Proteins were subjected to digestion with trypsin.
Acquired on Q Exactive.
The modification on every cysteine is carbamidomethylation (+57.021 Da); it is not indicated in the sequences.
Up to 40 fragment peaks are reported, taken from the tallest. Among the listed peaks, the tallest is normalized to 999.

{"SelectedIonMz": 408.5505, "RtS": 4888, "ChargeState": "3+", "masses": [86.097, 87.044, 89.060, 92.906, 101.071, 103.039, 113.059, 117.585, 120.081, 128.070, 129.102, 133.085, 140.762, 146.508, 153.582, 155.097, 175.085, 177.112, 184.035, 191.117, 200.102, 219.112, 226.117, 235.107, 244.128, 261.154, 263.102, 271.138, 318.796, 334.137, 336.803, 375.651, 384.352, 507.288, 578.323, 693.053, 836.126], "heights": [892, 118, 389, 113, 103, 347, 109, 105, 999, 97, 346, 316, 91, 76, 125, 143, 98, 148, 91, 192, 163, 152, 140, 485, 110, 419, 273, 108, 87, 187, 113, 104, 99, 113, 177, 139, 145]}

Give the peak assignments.
261.154	y2 +NK
507.288	y4 +FV
578.323	y5 +A
263.102	b2 +DF
334.137	b3 +A
129.102	y1-H2O
244.128	y2-NH3
235.107	a2
191.117	internal-FA-CO
200.102	internal-AQ
219.112	internal-FA
271.138	internal-AQA
86.097	immonium L/I
101.071	immonium Q
120.081	immonium F

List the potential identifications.
DFAQALAFVNK
Confidence in the match: 99%
Not ruled out: none

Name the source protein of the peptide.
Putative pterin-4-alpha-carbinolamine dehydratase (NITMOv2_0037, A0A0K2G692), residues 50 to 60.

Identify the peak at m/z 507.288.
The m/z 507.288 peak is y4, meaning the last 4 residues (FVNK), charge 1+.